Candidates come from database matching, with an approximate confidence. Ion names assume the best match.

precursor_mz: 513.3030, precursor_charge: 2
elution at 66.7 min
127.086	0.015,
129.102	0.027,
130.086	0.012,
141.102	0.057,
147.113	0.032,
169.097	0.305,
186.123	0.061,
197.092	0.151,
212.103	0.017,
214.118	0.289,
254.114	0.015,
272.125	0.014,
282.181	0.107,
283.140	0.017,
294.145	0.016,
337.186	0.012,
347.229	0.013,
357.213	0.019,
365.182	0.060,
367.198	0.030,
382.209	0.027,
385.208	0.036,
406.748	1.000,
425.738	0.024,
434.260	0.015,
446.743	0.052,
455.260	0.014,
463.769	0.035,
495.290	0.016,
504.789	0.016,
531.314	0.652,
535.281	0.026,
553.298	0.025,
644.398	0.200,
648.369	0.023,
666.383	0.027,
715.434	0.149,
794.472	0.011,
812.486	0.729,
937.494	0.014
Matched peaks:
ion	m/z
y(1)-H2O	129.102
y(1)-NH3	130.086
PA-CO internal	141.102
y(1)	147.113
PA internal	169.097
a(2)	186.123
b(2)-NH3	197.092
NP internal	212.103
b(2)	214.118
PSS-H2O internal	254.114
PSS internal	272.125
PAI internal	282.181
NPA internal	283.140
b(3)-NH3	294.145
y(3)	347.229
b(4)-NH3	365.182
b(4)	382.209
IPSS internal	385.208
y(8)^2	406.748
y(4)	434.260
y(9)-NH3^2	455.260
y(9)^2	463.769
b(5)	495.290
parent-NH3^2	504.789
y(5)	531.314
PAIPSS internal	553.298
y(6)	644.398
y(7)	715.434
y(8)-H2O	794.472
y(8)	812.486
Sequences that fit: {"VNPAIPSSIK": 0.99}
Modifications: none
Molecular formula: C46H80N12O14
Calculated monoisotopic mass: 1024.5917 Da
Error: -0.2 ppm
Intensity explained: 94%
Cleavages seen: 8 of 9
From protein: Amidohydrolase (CLOSTASPAR_00579, C0CUD0)
Position in protein: 212-221
Residues the ladder does not order: S8-I9

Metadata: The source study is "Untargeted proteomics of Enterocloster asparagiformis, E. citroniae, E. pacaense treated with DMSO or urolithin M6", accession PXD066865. Proteolysis: trypsin. Mass spectrometer: Orbitrap Fusion.